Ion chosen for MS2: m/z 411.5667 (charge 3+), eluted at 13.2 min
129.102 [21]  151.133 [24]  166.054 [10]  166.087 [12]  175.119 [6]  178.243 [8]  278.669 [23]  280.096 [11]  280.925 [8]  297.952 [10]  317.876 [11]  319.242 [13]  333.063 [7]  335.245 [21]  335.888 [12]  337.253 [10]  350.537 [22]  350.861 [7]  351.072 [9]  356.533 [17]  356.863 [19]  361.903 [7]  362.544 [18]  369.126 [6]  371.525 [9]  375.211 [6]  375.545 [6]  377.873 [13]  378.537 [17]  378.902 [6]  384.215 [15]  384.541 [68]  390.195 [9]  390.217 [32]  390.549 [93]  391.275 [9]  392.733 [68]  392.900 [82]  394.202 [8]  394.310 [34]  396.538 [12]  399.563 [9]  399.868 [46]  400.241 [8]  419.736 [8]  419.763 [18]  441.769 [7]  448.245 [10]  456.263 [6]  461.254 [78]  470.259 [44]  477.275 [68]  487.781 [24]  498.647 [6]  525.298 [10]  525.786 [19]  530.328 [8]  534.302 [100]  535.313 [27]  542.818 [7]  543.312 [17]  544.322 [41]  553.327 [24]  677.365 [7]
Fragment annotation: 166.087 y1 | 677.365 y7 | 278.669 b4²⁺ | 384.215 b7²⁺ | 419.736 b8²⁺ | 470.259 b9²⁺ | 534.302 b10²⁺ | 375.211 b7-H2O²⁺ | 461.254 b9-H2O²⁺ | 525.298 b10-H2O²⁺
Candidate peptides:
* RRKDGGPATKF [0.99]
Matched intensity: 22%
From protein: SWI/SNF complex subunit SMARCC1 (SMARCC1, Q92922)
Location: 32-42
Species: Homo sapiens
Neutral mass: 1231.678 Da
Stretches of unproven order: R1-D4, G5-P7

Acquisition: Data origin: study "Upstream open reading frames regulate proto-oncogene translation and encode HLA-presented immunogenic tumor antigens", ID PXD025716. The sample analysed here came from Homo sapiens. Sample conditions: material: CD34-enriched hematopoietic progenitor cells from mobilized blood; clinical group: benign (no hematological malignancy); extract: HLA class I peptides (W6/32 immunoaffinity); method: nano-LC-MS/MS, Orbitrap Fusion Lumos, CID, positive. The spectra come from peptides that were not subjected to protease digestion. These are CID spectra.